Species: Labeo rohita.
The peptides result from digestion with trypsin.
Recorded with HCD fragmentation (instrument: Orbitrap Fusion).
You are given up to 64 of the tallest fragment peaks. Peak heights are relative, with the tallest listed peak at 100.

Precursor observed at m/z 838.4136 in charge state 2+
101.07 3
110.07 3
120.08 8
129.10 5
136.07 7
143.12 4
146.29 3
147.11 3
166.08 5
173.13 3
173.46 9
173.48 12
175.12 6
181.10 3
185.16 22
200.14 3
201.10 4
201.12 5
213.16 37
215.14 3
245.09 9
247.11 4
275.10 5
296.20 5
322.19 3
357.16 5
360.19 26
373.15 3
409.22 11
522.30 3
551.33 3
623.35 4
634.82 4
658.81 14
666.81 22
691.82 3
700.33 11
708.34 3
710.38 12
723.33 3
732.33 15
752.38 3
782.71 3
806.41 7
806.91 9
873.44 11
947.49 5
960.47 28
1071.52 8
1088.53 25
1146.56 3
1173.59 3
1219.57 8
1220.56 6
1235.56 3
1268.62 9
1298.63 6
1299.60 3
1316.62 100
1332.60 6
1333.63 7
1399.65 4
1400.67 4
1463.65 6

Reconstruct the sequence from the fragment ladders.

A precursor at m/z 838.4136 with charge 2+ means a neutral mass of 1674.813 Da.

y-ion series, C-terminus onward, starting at 19.018 (water plus a proton):
y1 175.12: +156.10 = R
y2 322.19: +147.07 = F
y3 409.22: +87.03 = S
y4 522.30: +113.08 = L/I
y5 623.35: +101.05 = T
y6 710.38: +87.03 = S
y7 873.44: +163.06 = Y
y8 960.47: +87.03 = S
y9 1088.53: +128.06 = Q
y10 1219.57: +131.04 = M
y11 1316.62: +97.05 = P
y12 1463.65: +147.03 = M(+15.99)
Remainder from the last y ion to MH+: 212.17 = perhaps L/I + V (order unknown)

Stepping through the b ions from the N-terminus, beginning from a proton (1.007):
b2 213.16: +212.15 = perhaps L/I + V (order unknown)
b3 360.19: +147.03 = M(+15.99)

These singly charged ions give only part of the sequence: [212.15 Da]M[Oxidation]PMQSYSTLSFR. Each L may be isoleucine.

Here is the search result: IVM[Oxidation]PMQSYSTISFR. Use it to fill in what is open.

- IV: calculated 212.152, observed 212.15
Whole peptide: calculated 1674.811 Da, measured 1674.813.

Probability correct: 99%
Peak labels: {"175.12": "y1", "322.19": "y2", "409.22": "y3", "522.30": "y4", "623.35": "y5", "710.38": "y6", "873.44": "y7", "960.47": "y8", "1088.53": "y9", "1219.57": "y10", "1316.62": "y11", "658.81": "y11(2+)", "1463.65": "y12", "732.33": "y12(2+)", "213.16": "b2", "360.19": "b3", "1299.60": "y11-NH3", "1399.65": "y12-CH4SO", "700.33": "y12-CH4SO(2+)", "723.33": "y12-H2O(2+)", "296.20": "b3-CH4SO", "185.16": "a2", "806.41": "parent-CH4SO(2+)", "173.13": "int(IS-CO)", "201.12": "int(IS)", "215.14": "int(TI)", "245.09": "int(M[Oxidation]P)", "247.11": "int(VM[Oxidation])", "357.16": "int(PMQ)", "101.07": "imm Q", "120.08": "imm F", "136.07": "imm Y", "806.91": "parent-CH4SO(2+) M+1", "1400.67": "y12-CH4SO M+1"}